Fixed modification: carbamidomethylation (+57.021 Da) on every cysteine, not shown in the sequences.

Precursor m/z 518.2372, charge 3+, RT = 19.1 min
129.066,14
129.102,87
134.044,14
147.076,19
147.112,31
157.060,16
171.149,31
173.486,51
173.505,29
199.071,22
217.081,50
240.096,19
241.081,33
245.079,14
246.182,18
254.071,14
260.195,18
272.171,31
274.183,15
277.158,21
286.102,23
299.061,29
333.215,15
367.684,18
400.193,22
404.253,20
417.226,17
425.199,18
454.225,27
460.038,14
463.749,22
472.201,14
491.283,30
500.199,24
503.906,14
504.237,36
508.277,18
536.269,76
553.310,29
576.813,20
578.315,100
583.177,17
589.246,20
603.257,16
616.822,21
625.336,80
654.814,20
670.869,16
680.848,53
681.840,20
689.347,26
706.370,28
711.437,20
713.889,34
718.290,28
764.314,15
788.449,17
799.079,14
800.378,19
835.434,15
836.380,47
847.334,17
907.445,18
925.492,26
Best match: N[Deamidated]EKSEEEQSSASVK
P(correct): 0.95
Molecular formula: C61H101N17O30 | Theoretical neutral mass: 1551.6900 Da | Intensity explained: 29% | Bonds covered: 10 of 13 | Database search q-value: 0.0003 | Protein: Heterogeneous nuclear ribonucleoproteins C1/C2 (Hnrnpc, Q9Z204) | Protein's organism: Mus musculus | Precursor neutral mass: 1551.690 Da | Order not shown by the fragments: N1-E2, K3-E5
Peaks accounted for:
129.066,14 <unknown>
129.102,87 <y1-18>
134.044,14 <unknown>
147.076,19 <unknown>
147.112,31 <y1>
157.060,16 <unknown>
171.149,31 <unknown>
173.486,51 <unknown>
173.505,29 <unknown>
199.071,22 <unknown>
217.081,50 <a2>
240.096,19 <unknown>
241.081,33 <unknown>
245.079,14 <b2>
246.182,18 <y2>
254.071,14 <unknown>
260.195,18 <unknown>
272.171,31 <unknown>
274.183,15 <unknown>
277.158,21 <unknown>
286.102,23 <unknown>
299.061,29 <unknown>
333.215,15 <y3>
367.684,18 <unknown>
400.193,22 <unknown>
404.253,20 <y4>
417.226,17 <unknown>
425.199,18 <unknown>
454.225,27 <unknown>
460.038,14 <unknown>
463.749,22 <unknown>
472.201,14 <unknown>
491.283,30 <y5>
500.199,24 <unknown>
503.906,14 <unknown>
504.237,36 <unknown>
508.277,18 <unknown>
536.269,76 <unknown>
553.310,29 <unknown>
576.813,20 <unknown>
578.315,100 <y6>
583.177,17 <unknown>
589.246,20 <b5>
603.257,16 <unknown>
616.822,21 <unknown>
625.336,80 <unknown>
654.814,20 <y12^2+>
670.869,16 <unknown>
680.848,53 <unknown>
681.840,20 <unknown>
689.347,26 <y7-17>
706.370,28 <y7>
711.437,20 <unknown>
713.889,34 <unknown>
718.290,28 <b6>
764.314,15 <unknown>
788.449,17 <unknown>
799.079,14 <unknown>
800.378,19 <unknown>
835.434,15 <unknown>
836.380,47 <unknown>
847.334,17 <b7>
907.445,18 <unknown>
925.492,26 <unknown>

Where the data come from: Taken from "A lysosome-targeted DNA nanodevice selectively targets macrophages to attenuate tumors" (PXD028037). Sampled organism(s): Mus musculus. Protein digestion was performed with trypsin. Tandem mass spectra were obtained on Orbitrap Fusion Lumos by means of HCD fragmentation.